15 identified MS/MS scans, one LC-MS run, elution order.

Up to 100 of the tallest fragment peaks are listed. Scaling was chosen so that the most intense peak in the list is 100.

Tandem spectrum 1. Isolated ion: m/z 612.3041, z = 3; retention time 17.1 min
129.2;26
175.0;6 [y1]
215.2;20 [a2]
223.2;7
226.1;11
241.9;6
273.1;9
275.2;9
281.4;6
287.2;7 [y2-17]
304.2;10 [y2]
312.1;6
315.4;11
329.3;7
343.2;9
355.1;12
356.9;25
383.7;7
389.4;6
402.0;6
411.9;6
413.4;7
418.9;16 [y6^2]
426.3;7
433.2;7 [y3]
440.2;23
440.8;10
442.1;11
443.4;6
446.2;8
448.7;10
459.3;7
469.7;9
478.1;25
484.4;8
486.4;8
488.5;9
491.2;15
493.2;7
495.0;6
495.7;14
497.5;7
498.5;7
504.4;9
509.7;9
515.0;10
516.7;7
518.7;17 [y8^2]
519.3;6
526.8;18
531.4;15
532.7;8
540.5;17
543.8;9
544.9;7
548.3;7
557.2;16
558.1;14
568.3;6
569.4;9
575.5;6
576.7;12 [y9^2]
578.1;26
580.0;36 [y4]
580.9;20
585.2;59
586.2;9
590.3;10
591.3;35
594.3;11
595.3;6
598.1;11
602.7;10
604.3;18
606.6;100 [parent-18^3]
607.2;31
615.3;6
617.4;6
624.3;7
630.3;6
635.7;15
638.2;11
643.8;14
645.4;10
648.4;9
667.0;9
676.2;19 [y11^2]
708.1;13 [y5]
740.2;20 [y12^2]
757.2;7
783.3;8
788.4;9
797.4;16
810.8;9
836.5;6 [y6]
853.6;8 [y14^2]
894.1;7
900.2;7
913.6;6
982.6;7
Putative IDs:
1) ELNKQADSIKQM[Oxidation]EER, near certain, 99%

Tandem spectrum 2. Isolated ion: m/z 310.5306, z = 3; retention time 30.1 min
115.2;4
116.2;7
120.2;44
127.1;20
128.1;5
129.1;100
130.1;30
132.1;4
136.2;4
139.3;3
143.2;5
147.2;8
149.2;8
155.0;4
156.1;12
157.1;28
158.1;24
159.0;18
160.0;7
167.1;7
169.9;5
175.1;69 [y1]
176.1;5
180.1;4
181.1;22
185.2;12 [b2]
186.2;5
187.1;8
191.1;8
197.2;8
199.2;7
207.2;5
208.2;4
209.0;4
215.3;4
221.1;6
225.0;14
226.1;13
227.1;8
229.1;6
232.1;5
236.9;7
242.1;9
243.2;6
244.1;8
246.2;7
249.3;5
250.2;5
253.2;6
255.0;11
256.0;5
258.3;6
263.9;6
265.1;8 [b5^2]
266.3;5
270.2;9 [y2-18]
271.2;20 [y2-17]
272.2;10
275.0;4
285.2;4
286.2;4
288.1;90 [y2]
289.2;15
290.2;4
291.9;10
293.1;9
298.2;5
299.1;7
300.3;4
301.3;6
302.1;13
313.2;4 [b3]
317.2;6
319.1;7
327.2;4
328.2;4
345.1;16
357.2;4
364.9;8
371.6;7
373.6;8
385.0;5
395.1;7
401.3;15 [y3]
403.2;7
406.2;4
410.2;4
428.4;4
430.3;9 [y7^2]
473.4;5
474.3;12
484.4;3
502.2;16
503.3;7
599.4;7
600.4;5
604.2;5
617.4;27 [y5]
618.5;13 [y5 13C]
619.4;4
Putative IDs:
1) ALKDTLLR, near certain, 99%

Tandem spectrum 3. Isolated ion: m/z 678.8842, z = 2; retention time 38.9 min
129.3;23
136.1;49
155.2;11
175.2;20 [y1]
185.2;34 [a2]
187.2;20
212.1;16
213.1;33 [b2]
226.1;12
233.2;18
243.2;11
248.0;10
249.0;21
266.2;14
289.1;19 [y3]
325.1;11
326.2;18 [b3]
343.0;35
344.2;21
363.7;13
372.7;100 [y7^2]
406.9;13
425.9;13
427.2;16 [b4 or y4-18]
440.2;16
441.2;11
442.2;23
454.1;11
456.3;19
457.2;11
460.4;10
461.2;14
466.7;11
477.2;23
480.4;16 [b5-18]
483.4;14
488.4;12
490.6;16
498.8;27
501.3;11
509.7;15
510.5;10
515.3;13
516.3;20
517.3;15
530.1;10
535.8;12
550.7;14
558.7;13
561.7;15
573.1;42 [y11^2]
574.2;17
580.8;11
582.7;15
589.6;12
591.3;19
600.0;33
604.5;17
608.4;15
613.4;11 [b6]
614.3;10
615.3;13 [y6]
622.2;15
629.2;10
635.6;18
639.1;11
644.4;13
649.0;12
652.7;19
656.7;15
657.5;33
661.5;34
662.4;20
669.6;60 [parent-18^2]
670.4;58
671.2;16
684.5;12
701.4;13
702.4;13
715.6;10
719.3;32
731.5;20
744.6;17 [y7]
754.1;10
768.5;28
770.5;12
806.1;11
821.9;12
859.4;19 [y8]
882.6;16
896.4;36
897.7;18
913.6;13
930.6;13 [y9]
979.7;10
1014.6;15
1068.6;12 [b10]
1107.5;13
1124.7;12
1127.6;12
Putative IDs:
1) LVITADEGLRGGR, near certain, 99%

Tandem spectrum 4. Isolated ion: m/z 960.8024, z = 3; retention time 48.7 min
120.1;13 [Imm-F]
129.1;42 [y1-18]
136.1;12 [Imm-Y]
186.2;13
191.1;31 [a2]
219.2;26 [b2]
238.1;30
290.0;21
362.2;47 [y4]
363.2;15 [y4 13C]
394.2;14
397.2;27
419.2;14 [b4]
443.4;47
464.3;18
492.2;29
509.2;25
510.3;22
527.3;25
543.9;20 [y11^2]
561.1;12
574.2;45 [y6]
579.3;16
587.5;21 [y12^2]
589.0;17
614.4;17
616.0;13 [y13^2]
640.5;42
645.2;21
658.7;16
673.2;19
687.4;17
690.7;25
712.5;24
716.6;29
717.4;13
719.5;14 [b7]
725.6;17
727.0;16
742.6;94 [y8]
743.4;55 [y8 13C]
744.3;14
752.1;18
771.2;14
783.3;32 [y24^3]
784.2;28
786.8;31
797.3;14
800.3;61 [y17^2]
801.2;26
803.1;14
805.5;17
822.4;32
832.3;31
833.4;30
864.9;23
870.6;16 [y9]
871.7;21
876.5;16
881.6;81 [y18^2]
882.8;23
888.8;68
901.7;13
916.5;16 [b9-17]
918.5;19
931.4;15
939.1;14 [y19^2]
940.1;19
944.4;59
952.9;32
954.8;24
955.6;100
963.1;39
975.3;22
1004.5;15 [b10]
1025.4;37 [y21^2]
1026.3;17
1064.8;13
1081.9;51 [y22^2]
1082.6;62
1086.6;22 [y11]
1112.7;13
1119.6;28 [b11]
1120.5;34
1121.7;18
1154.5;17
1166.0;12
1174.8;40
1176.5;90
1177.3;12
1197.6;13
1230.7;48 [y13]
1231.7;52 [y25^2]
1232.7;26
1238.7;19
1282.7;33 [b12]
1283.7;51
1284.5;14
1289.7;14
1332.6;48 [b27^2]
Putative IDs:
1) AFAEDGKLTADYPASIGSSEKPAPDGSAK, near certain, 99%

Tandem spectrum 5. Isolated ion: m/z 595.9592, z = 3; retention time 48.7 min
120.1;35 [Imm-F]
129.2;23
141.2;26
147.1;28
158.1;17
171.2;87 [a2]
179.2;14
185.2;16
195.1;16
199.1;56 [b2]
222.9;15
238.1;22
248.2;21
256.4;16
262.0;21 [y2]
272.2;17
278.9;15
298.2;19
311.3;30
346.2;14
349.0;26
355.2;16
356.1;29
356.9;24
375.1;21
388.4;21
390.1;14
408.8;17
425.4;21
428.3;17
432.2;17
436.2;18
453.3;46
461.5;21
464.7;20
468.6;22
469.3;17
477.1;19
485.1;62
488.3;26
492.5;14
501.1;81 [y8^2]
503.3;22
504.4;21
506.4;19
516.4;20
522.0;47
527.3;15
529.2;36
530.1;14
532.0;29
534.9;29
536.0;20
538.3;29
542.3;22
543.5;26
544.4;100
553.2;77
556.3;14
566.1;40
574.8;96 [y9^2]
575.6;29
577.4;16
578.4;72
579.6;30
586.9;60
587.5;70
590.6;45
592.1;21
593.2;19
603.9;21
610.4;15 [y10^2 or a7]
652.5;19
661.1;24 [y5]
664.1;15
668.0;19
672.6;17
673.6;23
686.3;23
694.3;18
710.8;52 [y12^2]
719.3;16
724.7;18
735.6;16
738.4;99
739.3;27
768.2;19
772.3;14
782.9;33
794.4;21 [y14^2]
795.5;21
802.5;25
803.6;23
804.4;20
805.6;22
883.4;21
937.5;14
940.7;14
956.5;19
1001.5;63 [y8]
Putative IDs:
1) VVAPSIAFPENHDM[Oxidation]SR, near certain, 98%

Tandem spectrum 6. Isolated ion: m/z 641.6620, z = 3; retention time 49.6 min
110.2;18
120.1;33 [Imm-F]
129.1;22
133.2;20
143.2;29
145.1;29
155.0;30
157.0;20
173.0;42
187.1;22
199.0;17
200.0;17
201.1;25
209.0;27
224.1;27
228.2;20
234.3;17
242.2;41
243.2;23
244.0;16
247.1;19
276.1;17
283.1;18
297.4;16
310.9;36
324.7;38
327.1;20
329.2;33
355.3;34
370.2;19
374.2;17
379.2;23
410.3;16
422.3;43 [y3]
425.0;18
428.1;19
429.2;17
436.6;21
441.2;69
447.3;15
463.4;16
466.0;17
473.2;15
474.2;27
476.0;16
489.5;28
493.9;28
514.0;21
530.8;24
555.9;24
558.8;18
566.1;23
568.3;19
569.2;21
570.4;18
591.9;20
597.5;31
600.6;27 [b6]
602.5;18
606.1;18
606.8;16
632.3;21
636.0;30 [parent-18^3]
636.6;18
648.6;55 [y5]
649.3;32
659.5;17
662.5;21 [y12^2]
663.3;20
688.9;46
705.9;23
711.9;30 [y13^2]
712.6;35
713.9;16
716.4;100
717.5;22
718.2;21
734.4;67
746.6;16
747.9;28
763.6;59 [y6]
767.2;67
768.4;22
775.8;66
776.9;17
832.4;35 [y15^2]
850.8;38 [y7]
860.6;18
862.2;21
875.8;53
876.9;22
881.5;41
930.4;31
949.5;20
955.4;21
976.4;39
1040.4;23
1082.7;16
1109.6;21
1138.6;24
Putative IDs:
1) ATSIQVDASTVSDPEKFK, near certain, 99%

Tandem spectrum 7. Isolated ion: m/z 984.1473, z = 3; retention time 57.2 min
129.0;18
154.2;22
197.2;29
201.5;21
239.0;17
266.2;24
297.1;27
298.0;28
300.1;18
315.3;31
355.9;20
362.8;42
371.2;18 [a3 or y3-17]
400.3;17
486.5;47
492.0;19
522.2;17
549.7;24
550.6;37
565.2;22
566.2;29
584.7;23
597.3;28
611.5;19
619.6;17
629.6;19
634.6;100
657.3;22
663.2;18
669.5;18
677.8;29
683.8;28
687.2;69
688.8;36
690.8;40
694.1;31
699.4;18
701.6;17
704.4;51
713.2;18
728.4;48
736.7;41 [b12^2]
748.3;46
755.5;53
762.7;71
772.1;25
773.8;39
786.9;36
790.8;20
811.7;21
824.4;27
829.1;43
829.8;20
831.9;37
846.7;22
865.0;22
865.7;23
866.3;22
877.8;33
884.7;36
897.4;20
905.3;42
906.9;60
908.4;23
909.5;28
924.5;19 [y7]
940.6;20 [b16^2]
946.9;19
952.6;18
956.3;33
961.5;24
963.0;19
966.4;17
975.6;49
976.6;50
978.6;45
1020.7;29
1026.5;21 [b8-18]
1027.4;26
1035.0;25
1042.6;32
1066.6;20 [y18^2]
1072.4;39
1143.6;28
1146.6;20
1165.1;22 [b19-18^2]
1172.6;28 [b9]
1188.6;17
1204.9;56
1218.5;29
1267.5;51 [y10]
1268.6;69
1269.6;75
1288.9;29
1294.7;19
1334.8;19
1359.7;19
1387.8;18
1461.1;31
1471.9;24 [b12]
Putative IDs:
1) IVWKYEPKQDPSVIPVM[Oxidation]C[Carbamidomethyl]C[Carbamidomethyl]DTVNR, very likely, 90%

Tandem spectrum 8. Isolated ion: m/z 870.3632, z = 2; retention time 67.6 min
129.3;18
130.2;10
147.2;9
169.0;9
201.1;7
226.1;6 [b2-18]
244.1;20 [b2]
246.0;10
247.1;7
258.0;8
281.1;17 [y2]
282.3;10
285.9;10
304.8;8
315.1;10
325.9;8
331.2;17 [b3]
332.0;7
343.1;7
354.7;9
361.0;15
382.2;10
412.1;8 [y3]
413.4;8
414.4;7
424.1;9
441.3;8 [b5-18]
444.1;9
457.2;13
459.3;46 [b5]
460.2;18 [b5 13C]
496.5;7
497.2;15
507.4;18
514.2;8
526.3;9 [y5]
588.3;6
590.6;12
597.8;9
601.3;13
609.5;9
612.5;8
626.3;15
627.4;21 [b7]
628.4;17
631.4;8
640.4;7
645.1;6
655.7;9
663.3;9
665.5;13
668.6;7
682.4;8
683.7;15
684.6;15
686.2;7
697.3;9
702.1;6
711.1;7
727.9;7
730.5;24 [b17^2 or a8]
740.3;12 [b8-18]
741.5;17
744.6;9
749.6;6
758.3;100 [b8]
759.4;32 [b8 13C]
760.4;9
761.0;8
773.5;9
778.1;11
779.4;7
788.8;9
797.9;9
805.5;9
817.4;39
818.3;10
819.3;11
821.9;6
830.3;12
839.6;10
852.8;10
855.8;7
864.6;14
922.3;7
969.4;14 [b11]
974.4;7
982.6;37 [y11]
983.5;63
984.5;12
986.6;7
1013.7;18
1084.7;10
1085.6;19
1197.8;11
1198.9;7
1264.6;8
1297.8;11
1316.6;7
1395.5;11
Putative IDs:
1) KDSGAPAMPGGGGMGGMDF, near certain, 99%

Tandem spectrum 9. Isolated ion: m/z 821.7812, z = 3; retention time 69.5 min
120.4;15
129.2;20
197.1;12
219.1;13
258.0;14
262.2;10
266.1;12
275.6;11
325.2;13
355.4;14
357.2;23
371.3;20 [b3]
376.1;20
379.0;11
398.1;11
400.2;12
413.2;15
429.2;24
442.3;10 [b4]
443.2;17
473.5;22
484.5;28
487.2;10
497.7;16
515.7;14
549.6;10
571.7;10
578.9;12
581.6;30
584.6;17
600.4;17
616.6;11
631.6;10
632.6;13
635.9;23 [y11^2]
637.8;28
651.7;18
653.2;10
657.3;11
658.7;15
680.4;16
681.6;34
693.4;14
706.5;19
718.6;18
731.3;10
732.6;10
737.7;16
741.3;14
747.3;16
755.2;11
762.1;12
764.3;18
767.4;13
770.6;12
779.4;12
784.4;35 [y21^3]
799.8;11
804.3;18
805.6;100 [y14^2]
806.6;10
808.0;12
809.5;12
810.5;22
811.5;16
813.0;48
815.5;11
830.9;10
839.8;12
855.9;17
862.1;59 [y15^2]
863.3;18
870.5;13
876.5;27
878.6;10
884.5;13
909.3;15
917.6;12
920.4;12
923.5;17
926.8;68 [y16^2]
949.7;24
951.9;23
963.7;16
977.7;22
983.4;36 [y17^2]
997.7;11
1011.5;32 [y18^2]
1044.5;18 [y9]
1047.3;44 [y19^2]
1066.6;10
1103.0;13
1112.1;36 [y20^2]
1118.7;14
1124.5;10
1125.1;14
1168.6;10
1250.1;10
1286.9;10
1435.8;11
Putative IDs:
1) LKEAGIELPIEPEMVRPSAIDR, near certain, 99%

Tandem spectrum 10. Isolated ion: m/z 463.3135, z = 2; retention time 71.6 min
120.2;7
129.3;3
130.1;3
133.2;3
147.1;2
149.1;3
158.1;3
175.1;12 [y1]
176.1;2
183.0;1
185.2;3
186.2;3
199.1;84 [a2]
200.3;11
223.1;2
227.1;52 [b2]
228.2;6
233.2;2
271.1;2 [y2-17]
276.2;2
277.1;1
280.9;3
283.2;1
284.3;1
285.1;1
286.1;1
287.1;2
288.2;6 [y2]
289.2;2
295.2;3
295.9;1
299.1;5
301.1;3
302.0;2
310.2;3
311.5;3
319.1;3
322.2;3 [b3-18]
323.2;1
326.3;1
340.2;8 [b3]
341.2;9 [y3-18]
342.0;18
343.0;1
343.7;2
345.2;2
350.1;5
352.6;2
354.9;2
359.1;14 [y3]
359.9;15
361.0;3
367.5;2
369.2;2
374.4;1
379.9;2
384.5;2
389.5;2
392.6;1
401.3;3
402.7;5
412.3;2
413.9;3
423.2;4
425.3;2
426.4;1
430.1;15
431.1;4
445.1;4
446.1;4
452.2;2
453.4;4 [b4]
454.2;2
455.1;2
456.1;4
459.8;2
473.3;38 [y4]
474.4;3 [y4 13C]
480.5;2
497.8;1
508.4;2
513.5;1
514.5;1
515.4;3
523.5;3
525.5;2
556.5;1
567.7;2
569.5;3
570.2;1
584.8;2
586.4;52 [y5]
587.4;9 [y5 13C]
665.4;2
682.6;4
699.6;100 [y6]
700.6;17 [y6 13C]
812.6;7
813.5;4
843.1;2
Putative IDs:
1) LLLLNALR, near certain, 99%

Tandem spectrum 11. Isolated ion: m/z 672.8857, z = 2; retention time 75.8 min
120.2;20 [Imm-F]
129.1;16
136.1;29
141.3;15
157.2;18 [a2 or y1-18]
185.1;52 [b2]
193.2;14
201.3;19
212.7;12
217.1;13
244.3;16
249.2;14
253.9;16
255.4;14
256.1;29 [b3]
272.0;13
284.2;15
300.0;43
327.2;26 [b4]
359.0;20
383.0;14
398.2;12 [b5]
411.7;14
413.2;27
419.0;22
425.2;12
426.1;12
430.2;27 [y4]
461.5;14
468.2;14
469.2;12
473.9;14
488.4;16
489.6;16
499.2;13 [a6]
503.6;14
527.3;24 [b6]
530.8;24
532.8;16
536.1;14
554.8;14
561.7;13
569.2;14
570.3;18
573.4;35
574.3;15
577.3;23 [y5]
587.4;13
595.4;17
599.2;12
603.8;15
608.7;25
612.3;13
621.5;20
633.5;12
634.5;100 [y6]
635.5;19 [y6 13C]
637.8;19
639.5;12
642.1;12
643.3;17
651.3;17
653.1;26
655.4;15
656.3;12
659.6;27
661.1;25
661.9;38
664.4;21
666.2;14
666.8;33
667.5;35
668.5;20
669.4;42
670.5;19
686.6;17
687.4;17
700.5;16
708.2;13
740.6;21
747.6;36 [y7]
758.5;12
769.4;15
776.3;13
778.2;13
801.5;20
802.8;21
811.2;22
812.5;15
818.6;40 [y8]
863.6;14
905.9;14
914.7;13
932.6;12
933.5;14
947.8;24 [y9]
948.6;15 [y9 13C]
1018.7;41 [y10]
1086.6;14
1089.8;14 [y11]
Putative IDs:
1) LAAAAEALGFAIAR, near certain, 99%

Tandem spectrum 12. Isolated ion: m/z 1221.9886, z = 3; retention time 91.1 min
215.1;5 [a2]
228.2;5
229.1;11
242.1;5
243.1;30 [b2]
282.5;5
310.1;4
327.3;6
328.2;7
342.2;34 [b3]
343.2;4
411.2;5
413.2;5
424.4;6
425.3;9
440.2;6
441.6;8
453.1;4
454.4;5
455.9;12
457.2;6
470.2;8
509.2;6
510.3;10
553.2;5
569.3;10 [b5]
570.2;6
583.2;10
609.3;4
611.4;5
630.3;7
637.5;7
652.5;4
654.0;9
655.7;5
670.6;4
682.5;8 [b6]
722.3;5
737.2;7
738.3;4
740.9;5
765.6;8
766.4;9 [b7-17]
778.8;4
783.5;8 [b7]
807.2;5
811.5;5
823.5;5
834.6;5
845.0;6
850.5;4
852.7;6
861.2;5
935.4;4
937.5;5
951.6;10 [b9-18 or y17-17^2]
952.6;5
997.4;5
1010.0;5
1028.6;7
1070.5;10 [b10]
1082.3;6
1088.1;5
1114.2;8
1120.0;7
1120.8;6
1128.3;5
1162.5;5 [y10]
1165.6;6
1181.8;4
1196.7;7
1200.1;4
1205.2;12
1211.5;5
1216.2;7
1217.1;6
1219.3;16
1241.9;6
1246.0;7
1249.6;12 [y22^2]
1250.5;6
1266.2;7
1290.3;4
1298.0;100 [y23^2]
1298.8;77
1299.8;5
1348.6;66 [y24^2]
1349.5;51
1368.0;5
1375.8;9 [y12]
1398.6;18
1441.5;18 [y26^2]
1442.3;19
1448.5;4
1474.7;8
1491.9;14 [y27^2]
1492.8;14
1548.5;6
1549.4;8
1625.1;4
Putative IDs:
1) IEVVQLTSVTPPPEVRPAFIDVNAAQQYAQQVR, very likely, 90%

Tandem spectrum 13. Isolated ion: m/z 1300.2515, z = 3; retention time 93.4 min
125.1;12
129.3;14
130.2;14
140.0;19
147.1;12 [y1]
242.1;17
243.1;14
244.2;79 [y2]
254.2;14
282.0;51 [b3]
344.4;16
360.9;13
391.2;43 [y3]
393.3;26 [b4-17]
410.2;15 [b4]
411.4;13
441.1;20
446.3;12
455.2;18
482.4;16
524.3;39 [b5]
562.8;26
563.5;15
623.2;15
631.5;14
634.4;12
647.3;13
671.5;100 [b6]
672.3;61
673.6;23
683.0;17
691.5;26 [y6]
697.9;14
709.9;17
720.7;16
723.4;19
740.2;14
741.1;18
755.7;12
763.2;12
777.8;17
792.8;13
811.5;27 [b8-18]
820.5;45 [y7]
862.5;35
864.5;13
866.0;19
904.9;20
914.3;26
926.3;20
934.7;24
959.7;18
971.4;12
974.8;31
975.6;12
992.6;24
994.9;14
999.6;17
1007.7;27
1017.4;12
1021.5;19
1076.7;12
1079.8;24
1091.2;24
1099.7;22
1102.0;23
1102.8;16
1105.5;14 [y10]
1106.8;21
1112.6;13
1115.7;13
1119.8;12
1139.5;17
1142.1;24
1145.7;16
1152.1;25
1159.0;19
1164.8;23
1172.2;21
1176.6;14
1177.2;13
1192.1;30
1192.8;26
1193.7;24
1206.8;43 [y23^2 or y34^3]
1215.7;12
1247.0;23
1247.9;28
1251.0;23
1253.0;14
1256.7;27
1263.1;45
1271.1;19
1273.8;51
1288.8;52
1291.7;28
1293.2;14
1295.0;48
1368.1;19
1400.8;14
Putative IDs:
1) [Gln->pyro-Glu]-QGIQNFSADEADEVAGKDPDYSSADLSTAIEQGDFPK, very likely, 90%

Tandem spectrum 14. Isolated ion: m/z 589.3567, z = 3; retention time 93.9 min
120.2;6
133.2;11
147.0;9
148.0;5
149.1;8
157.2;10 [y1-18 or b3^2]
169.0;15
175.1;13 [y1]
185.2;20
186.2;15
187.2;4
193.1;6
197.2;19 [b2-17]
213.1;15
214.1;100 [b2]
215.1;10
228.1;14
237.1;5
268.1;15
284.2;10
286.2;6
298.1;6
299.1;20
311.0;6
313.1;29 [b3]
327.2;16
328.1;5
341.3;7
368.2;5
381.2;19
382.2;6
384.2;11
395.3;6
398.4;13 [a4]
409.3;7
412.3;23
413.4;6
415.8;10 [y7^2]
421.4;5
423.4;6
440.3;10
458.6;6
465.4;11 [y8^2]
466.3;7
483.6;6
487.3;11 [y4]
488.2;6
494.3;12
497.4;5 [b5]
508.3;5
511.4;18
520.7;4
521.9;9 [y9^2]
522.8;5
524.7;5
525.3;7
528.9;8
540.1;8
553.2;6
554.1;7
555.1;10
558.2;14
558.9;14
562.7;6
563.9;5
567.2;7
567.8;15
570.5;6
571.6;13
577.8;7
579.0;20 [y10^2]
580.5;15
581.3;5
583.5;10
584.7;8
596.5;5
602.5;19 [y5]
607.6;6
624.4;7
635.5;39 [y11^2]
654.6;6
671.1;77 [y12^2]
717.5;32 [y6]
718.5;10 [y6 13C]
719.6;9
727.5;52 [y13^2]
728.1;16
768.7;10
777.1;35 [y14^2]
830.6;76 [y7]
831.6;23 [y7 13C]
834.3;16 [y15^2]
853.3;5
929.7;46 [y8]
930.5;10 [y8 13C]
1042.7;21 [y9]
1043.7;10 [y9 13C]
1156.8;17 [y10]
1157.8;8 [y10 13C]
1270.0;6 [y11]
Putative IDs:
1) VNVLALNLVLDDLAKR, near certain, 99%

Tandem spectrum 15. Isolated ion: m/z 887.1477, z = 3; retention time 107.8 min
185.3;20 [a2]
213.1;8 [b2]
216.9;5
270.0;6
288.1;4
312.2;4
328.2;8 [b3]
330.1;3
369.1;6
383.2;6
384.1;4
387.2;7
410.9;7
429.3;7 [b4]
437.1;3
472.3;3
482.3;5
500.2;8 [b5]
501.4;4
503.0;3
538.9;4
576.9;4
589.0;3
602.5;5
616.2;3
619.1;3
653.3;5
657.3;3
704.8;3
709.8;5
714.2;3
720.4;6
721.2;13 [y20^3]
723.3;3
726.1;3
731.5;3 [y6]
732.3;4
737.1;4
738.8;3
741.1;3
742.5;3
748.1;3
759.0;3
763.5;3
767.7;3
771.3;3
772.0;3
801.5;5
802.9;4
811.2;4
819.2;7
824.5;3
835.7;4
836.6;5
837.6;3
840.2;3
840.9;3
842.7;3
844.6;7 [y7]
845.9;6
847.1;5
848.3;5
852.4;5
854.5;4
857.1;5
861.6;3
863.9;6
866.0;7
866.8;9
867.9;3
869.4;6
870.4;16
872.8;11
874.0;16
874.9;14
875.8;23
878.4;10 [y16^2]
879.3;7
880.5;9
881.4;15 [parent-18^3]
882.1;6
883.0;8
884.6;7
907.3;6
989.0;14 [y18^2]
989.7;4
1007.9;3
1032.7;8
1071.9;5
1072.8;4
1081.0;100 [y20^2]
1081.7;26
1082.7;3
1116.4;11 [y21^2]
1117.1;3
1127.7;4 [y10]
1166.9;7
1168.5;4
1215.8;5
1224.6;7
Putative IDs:
1) VIDTAPSYGTAEDVLGLILEGLREK, near certain, 99%

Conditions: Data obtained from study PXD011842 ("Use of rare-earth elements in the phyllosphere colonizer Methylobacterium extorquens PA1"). Taxon: Methylorubrum extorquens PA1. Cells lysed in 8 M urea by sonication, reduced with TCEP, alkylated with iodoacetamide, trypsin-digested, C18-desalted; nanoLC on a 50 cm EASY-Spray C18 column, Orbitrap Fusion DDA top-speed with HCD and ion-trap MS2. Conditions of this sample: strain: PA1; material: bacterial cells; setting: in planta (Arabidopsis thaliana phyllosphere). The peptides come from proteins digested with trypsin. Note that the data were acquired on Orbitrap Fusion with HCD fragmentation. Fragments were measured at unit resolution, so match them within 0.5 m/z.